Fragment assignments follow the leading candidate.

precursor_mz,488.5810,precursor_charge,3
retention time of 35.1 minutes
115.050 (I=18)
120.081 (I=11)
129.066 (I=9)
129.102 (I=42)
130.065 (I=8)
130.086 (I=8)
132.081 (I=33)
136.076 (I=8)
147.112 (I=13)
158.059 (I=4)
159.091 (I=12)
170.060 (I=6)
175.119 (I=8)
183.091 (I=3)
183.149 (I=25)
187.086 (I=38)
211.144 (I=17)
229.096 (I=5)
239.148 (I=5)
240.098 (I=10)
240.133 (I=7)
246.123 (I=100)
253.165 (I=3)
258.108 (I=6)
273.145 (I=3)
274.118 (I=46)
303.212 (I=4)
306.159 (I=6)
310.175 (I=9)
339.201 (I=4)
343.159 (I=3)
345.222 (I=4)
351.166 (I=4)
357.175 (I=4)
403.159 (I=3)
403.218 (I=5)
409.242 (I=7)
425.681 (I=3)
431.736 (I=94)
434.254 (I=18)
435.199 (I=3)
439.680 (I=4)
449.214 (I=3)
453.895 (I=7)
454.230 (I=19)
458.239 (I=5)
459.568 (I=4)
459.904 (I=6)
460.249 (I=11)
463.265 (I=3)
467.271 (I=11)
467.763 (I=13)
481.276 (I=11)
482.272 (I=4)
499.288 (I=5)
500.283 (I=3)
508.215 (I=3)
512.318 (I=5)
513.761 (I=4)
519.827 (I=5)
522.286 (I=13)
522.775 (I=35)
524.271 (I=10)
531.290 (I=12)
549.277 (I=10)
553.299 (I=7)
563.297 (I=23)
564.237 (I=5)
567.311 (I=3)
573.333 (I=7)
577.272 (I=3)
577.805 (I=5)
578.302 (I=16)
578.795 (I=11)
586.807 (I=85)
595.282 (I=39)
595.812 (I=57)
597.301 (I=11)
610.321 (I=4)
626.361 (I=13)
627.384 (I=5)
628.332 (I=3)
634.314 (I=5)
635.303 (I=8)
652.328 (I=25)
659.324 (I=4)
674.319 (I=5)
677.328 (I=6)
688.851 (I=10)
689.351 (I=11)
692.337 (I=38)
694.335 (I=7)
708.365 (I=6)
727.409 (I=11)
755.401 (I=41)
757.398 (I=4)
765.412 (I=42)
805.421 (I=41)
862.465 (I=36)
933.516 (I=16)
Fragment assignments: 246.12 -> a2, 586.81 -> y9-H2O++, 595.81 -> y9++, 274.12 -> b2, 129.10 -> y1-H2O, 805.42 -> y6, 692.34 -> y5, 522.78 -> y8-NH3++, 563.30 -> y4, 434.25 -> y3, 933.52 -> y7, 147.11 -> y1, 522.29 -> y8-H2O++, 159.09 -> imm W, 531.29 -> y8++, 689.35 -> y10++ M+1, 688.85 -> y10++, 130.09 -> y1-NH3, 459.90 -> y10+++ M+1, 403.22 -> y6++, 499.29 -> internal-EQKL, 459.57 -> y10+++, 303.21 -> y2, 403.16 -> b3, 273.15 -> y4-H2O++
Candidate: SWEQKLEEMRK
Est. probability: 99%
Not ruled out: none close
Formula: C63H102N18O20S
Calculated mass: 1462.7238 Da
Matched intensity: 42%
Cleavages seen: 10 of 10
Observed mass: 1462.721 Da

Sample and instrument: Sample source (organism): Homo sapiens. Protein cleavage by trypsin. For these spectra the fragmentation method was HCD.